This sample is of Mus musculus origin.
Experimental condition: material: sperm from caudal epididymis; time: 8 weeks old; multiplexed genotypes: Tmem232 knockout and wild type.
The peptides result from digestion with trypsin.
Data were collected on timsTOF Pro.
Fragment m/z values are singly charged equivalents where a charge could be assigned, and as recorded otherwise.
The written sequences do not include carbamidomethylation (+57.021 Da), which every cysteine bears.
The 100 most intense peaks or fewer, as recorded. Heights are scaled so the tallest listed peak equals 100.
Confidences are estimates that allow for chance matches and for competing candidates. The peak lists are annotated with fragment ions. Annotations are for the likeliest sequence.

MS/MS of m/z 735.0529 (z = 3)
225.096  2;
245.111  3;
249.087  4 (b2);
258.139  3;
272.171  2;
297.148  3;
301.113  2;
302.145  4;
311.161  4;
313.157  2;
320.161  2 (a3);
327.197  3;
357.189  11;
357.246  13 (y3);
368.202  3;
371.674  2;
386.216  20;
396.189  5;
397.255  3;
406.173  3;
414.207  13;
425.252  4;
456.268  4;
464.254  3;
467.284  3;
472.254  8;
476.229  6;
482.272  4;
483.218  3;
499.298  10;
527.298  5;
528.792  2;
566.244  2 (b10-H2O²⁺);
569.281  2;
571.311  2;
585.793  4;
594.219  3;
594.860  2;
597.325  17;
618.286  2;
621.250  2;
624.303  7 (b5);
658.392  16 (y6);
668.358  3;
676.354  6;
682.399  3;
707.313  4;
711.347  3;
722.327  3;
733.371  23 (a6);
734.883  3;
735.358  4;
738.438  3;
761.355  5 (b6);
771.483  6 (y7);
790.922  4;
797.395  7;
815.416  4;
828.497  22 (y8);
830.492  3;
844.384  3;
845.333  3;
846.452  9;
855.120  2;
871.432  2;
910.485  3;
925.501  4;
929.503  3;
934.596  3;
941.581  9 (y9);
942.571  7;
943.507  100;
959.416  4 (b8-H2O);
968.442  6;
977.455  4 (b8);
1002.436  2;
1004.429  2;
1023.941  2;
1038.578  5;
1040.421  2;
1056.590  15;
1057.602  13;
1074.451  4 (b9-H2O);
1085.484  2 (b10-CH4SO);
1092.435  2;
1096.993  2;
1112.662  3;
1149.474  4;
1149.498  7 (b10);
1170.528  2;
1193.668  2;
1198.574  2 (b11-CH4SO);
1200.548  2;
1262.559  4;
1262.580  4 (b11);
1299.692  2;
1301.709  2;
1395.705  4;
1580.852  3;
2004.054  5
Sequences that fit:
1) M[Oxidation]TVYLHSEN[Deamidated]GILGLGPFPLK (0.90)
Mods: oxidation on M1 and deamidation on N9; Formula: C102H159N23O29S; Calculated monoisotopic mass: 2202.1395 Da; Precursor error: -1.2 ppm; Matched intensity: 23%; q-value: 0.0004; Precursor neutral mass: 2202.137 Da; Stretches of unproven order: M1-T2, V3-L5, S7-E8, N9-G10, G15-F17, P18-K20